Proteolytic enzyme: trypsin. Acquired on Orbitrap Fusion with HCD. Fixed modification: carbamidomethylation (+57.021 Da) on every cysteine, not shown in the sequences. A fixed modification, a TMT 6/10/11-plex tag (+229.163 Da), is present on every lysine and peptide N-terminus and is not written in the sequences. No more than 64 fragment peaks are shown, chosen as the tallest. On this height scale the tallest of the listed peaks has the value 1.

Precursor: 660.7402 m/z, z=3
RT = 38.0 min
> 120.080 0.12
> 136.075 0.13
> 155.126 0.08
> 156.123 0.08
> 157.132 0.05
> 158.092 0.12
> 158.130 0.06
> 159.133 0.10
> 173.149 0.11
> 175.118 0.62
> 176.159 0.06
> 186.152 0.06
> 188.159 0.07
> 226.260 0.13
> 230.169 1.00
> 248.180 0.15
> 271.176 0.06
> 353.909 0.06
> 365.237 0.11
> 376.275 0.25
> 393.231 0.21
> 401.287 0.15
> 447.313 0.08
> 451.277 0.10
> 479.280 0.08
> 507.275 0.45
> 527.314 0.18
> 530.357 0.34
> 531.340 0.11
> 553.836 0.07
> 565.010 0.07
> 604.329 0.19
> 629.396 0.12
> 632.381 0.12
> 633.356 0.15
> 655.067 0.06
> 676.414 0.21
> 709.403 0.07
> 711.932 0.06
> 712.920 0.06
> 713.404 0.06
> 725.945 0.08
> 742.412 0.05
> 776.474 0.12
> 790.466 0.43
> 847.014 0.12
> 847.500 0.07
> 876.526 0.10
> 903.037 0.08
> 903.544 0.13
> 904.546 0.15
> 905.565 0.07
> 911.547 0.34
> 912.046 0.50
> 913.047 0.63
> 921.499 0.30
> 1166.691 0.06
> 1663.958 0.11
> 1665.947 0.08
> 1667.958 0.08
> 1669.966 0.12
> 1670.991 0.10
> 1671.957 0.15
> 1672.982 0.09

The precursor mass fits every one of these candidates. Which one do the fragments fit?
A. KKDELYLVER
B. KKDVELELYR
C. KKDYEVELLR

Answer C: KKDYEVELLR. Count of matched b and y ions: 4 for A, 4 for B and 10 for C.

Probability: 99%
Peak assignments: tag ion at 230.169; y1 at 175.118; b7 2+ at 790.466; b3 2+ at 530.357; y7 at 921.499; b5 2+ at 676.414; y3 at 401.287; b9 2+ at 903.544; Imm-Y at 136.075; b8 2+ at 847.014; y1-NH3 at 158.092; y5 at 629.396; b6 2+ at 725.945; p-NH3 3+ at 655.067; y2-NH3 at 271.176